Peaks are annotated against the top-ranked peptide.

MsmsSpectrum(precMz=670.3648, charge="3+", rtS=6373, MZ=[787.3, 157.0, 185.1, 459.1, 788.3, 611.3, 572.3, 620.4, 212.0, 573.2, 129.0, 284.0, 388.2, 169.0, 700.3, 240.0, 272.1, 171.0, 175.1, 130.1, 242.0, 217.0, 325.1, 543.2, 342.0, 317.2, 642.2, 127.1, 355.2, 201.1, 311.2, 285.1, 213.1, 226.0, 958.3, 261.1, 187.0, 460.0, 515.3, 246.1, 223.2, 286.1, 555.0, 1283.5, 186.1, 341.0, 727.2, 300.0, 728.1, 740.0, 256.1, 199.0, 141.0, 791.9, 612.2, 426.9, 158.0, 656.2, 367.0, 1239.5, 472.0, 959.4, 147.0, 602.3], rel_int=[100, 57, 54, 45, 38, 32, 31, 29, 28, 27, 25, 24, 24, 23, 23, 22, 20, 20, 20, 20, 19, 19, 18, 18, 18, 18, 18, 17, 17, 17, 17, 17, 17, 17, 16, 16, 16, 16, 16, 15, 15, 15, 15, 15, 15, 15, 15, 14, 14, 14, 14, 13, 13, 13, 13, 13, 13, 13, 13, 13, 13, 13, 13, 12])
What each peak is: y8 = 787.3, y1-18 or a2 = 157.0, b2 = 185.1, y5 = 459.1, y8 isotope = 788.3, y6 = 572.3, y4 = 388.2, y7 = 700.3, b3 = 272.1, y1 = 175.1, y3 = 317.2, b4-18 = 355.2, y9 = 958.3, y5 isotope = 460.0, y2 = 246.1, b8 = 727.2, b7 = 656.2, y9 isotope = 959.4
Peptide candidates: {"ALSTDPAAPNLK(carb)SQLAAAAR": 0.85, "other": 0.15}
Modifications: carbamylation on K12
Monoisotopic mass: 2008.0702 Da
Bond coverage: 13 of 19
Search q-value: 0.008
Species: Homo sapiens
Order not shown by the fragments: A1-L2, T4-A7, P9-L11

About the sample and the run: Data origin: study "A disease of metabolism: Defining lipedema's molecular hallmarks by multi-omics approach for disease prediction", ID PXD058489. The sample analysed here came from Homo sapiens. The sample: run type: fraction series; material: subcutaneous adipose tissue; fraction: gel slice 1. The protease used was trypsin. Measured on Orbitrap Fusion Lumos. Expect fragment mass errors of up to 0.5 m/z.